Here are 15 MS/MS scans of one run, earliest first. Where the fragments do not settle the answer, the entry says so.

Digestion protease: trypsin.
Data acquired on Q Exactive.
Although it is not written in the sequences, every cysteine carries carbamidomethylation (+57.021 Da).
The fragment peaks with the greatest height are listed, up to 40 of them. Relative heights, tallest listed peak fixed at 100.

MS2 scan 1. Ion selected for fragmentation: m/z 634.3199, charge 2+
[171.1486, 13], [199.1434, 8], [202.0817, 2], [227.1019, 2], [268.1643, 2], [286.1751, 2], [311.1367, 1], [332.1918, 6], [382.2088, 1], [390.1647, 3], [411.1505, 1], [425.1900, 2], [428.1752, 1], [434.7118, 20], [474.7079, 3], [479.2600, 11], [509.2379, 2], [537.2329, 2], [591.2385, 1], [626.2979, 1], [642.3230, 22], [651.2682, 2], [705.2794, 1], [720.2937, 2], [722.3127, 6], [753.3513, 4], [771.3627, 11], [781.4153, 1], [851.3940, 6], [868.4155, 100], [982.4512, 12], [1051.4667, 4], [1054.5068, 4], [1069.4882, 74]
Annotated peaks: 332.1918: y3 | 479.2600: y4 | 642.3230: y5 | 771.3627: y6 | 868.4155: y7 | 434.7118: y7²⁺ | 982.4512: y8 | 1069.4882: y9 | 199.1434: b2 | 286.1751: b3 | 753.3513: y6-H2O | 851.3940: y7-NH3 | 268.1643: b3-H2O | 382.2088: b4-H2O | 171.1486: a2 | 202.0817: internal SN | 227.1019: internal PE | 311.1367: internal YF | 390.1647: internal PEY | 428.1752: internal SNPE | 537.2329: internal PEYF | 722.3127: internal PEYFNA
What it could be: {"VVSNPEYFNAK": 0.99}

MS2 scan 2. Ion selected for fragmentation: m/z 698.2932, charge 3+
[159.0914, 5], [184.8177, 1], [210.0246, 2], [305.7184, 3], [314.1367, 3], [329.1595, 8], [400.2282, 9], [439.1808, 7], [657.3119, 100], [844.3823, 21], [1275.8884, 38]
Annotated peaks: 400.2282: y4 | 657.3119: y6 | 329.1595: y6²⁺ | 159.0914: Imm-W
What it could be: {"GNPGDYCSPSSQWPCAPGR": 0.60}

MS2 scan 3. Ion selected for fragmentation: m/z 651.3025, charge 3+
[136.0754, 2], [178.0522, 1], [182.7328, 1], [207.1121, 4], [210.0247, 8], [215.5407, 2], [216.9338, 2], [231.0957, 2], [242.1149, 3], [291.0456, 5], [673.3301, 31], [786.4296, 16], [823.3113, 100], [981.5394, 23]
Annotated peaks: 823.3113: y7 | 673.3301: b6 | 786.4296: b7 | 231.0957: y4-H2O²⁺
What it could be: {"KCVDGIITEIPSCCDGK": 0.60}

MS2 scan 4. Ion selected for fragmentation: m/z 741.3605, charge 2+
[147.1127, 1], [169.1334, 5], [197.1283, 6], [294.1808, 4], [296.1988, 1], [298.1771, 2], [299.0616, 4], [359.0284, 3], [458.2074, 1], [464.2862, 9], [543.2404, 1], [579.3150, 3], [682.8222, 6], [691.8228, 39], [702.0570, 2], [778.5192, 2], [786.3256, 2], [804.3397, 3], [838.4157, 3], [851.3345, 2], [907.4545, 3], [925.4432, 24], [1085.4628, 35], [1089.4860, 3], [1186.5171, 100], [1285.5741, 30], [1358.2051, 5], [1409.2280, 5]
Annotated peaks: 147.1127: y1 | 294.1808: y2 | 464.2862: y4 | 579.3150: y5 | 838.4157: y7 | 925.4432: y8 | 1085.4628: y9 | 543.2404: y9²⁺ | 1186.5171: y10 | 1285.5741: y11 | 691.8228: y12²⁺ | 197.1283: b2 | 296.1988: b3 | 804.3397: b7 | 682.8222: y12-H2O²⁺ | 786.3256: b7-H2O | 169.1334: a2 | 298.1771: internal PVT | 458.2074: internal PVTC
What it could be: {"VPVTCSCVDGIFK": 0.99}

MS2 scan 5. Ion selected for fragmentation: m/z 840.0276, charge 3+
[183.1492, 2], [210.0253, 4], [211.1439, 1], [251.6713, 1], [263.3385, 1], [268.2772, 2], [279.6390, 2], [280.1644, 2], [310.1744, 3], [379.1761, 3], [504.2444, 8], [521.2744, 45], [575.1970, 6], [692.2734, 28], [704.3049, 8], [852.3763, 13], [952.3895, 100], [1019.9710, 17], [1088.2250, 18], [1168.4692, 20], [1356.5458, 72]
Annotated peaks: 310.1744: y2 | 521.2744: y4 | 1168.4692: y10 | 1356.5458: y12 | 692.2734: b6 | 952.3895: b8 | 504.2444: y4-NH3 | 575.1970: b5-H2O | 183.1492: internal PL-CO | 211.1439: internal PL
What it could be: {"CGIM[Oxidation]DVPYPLSTSDNCGNPNYK": 0.90}

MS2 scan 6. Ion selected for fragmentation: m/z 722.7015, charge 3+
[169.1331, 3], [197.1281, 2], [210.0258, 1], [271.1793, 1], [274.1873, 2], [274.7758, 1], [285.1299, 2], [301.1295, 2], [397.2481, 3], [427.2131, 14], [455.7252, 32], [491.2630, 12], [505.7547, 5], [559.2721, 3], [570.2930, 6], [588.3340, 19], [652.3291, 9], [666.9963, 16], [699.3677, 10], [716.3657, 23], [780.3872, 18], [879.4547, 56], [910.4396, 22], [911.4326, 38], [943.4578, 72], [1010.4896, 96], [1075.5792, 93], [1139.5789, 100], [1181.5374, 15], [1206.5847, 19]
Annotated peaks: 652.3291: y6 | 780.3872: y7 | 943.4578: y8 | 1139.5789: y10 | 570.2930: y10²⁺ | 910.4396: b16²⁺ | 1010.4896: b18²⁺ | 588.3340: y6-CH4SO | 879.4547: y8-CH4SO | 1075.5792: y10-CH4SO | 716.3657: b6-H2O | 427.2131: b7-H2O²⁺ | 911.4326: b8-NH3 | 455.7252: b8-H2O²⁺ | 505.7547: b9-NH3²⁺ | 169.1331: internal VP-CO | 197.1281: internal VP | 301.1295: internal YH
What it could be: {"QSLLEYHGVPVYQSM[Oxidation]ASLK": 0.90}

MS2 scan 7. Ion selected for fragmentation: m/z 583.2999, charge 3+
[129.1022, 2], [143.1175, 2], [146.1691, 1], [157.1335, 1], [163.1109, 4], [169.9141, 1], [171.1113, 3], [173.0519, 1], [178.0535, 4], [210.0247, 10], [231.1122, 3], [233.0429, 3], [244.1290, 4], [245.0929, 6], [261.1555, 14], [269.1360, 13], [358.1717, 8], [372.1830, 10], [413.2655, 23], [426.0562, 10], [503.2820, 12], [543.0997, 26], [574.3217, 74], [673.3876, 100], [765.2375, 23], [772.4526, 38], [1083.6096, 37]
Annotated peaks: 261.1555: y2 | 503.2820: y4 | 574.3217: y5 | 673.3876: y6 | 772.4526: y7 | 129.1022: y1-H2O | 244.1290: y2-NH3 | 358.1717: b3-H2O | 143.1175: internal GI-CO | 171.1113: internal GI
What it could be: {"EFVGIDGSGNVVALENK": 0.90}

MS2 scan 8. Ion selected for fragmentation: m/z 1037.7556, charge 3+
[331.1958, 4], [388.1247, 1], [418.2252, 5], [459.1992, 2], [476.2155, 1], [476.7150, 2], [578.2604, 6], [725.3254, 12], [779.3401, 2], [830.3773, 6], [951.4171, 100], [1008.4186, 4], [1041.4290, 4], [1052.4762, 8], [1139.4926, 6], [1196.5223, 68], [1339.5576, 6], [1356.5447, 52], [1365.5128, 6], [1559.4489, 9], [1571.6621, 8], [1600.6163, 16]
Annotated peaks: 331.1958: y3 | 418.2252: y4 | 578.2604: y5 | 725.3254: y6 | 951.4171: y8 | 476.2155: y8²⁺ | 1052.4762: y9 | 1139.4926: y10 | 1196.5223: y11 | 1356.5447: y12 | 459.1992: b5 | 830.3773: b9 | 1365.5128: b13
What it could be: {"GGALCSGNLCCSQFGWCGSTPEFCSPSK": 0.90}

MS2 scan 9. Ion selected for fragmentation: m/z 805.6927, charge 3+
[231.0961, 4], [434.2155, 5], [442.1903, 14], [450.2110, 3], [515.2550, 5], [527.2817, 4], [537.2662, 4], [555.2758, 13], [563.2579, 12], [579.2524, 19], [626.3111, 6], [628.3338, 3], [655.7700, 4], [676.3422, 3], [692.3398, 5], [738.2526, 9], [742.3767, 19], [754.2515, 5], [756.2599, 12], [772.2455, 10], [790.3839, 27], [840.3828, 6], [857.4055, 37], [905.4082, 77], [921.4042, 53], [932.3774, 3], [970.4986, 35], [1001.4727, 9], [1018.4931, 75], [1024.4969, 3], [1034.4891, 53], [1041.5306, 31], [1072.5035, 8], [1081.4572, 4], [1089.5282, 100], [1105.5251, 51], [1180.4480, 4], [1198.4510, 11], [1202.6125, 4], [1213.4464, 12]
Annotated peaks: 434.2155: y3 | 563.2579: y4 | 676.3422: y5 | 790.3839: y6 | 905.4082: y7 | 1018.4931: y8 | 1089.5282: y9 | 1202.6125: y10 | 231.0961: b2 | 1213.4464: b10 | 1001.4727: y8-NH3 | 1072.5035: y9-NH3 | 754.2515: b6-H2O | 442.1903: internal PTEN | 555.2758: internal PTENL | 626.3111: internal PTENLA
What it could be: {"TEM[Oxidation]CSFPTENLAIDNIEMQR": 0.85}

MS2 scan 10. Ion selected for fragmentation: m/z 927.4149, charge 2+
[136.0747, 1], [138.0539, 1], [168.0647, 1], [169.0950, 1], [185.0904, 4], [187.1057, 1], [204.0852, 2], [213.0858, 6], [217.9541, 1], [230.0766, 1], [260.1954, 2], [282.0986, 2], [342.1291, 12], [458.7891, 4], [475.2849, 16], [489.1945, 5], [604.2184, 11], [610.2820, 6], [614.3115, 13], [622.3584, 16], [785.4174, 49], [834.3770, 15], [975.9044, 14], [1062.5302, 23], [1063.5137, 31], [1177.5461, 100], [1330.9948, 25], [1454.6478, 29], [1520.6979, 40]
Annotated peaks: 260.1954: y2 | 475.2849: y4 | 622.3584: y5 | 785.4174: y6 | 1062.5302: y8 | 1177.5461: y9 | 185.0904: internal PD-CO | 213.0858: internal PD | 230.0766: internal DN | 342.1291: internal PDE | 489.1945: internal PDEF | 604.2184: internal PDEFD | 136.0747: Imm-Y
What it could be: {"STPDEFDNYYFTNLK": 0.90}

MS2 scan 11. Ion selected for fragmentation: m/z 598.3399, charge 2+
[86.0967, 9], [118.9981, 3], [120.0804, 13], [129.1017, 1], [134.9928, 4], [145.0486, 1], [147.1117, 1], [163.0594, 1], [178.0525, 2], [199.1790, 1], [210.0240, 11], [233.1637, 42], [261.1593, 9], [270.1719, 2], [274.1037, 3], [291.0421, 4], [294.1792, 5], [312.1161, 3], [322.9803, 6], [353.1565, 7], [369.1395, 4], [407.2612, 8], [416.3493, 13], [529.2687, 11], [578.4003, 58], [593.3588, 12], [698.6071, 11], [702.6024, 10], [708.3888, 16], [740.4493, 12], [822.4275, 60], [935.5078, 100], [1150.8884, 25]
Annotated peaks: 147.1117: y1 | 294.1792: y2 | 407.2612: y3 | 593.3588: y5 | 708.3888: y6 | 822.4275: y7 | 935.5078: y8 | 261.1593: b2 | 129.1017: y1-H2O | 233.1637: a2 | 86.0967: Imm-L/I | 120.0804: Imm-F
What it could be: {"FIINDSVLFK": 0.99}

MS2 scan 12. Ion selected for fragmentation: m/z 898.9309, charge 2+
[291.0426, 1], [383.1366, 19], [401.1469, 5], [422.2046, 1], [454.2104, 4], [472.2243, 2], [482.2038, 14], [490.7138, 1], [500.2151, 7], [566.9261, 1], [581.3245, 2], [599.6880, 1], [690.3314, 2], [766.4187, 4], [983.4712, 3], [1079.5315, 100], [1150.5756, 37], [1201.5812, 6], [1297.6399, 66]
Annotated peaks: 581.3245: y5 | 766.4187: y7 | 1079.5315: y10 | 1150.5756: y11 | 1297.6399: y12 | 401.1469: b4 | 500.2151: b5 | 383.1366: b4-H2O | 482.2038: b5-H2O
What it could be: {"[Gln->pyro-Glu]-QGMTVFAPTDNAFSSLK": 0.90}

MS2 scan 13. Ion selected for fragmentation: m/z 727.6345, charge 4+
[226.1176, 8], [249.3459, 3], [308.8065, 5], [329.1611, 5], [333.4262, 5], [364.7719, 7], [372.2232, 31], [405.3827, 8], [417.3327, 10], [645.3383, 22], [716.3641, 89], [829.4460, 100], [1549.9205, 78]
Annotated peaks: 372.2232: y3 | 645.3383: y5 | 716.3641: y6 | 829.4460: y7 | 226.1176: internal PQ
What it could be: {"GPSGSCPSILKPDLM[Oxidation]APGALILASWPQK": 0.55}

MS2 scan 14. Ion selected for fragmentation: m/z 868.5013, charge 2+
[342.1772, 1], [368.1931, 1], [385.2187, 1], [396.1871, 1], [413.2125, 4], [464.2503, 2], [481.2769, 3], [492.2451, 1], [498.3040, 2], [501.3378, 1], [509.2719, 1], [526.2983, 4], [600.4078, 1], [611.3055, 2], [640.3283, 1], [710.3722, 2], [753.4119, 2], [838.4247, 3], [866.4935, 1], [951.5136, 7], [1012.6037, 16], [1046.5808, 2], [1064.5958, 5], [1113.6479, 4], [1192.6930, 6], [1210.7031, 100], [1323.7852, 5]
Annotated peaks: 501.3378: y4 | 600.4078: y5 | 1012.6037: y9 | 1113.6479: y10 | 1210.7031: y11 | 1323.7852: y12 | 413.2125: b4 | 526.2983: b5 | 1192.6930: y11-H2O | 396.1871: b4-NH3 | 509.2719: b5-NH3 | 385.2187: a4 | 498.3040: a5 | 342.1772: internal NNL | 611.3055: internal PTPSEV | 640.3283: internal PSEVVQ
What it could be: {"IANNLPTPSEVVQLLK": 0.90}

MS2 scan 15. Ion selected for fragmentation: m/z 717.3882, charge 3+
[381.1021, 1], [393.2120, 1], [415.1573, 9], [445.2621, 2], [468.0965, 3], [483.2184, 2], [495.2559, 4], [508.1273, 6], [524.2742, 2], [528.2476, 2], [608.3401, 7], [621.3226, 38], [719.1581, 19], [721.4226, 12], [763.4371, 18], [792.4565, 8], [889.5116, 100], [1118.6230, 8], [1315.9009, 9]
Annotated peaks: 495.2559: y4 | 608.3401: y5 | 721.4226: y6 | 792.4565: y7 | 889.5116: y8 | 445.2621: y8²⁺ | 763.4371: y14²⁺ | 415.1573: b4 | 528.2476: b5 | 393.2120: internal PPPT | 524.2742: internal PPTLD | 621.3226: internal PPPTLD
What it could be: {"ANNDIPPPTLDLPALINSFK": 0.90}